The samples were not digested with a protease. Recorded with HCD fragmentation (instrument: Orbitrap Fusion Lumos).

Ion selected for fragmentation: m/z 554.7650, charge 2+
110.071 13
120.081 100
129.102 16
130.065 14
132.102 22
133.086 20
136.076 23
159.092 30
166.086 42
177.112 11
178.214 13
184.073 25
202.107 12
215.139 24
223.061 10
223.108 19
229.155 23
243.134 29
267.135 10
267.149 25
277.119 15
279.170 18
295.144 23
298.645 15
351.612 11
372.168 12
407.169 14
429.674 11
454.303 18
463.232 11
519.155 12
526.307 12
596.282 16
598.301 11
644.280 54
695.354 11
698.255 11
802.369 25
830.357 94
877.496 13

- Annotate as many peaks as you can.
  166.086 [y(1)], 279.170 [y(2)], 372.168 [b(3)], 644.280 [b(6)], 830.357 [b(7)], 407.169 [b(7)-NH3^2+], 802.369 [a(7)], 110.071 [immonium H], 120.081 [immonium F], 159.092 [immonium W]

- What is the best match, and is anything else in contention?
  * SHFSANWIF [98%]

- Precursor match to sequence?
  The theoretical m/z is 554.7642, which gives an error of +1.5 ppm.

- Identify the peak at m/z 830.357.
  Peak m/z 830.357 -> b(7): the first 7 residues (SHFSANW), charge 1+.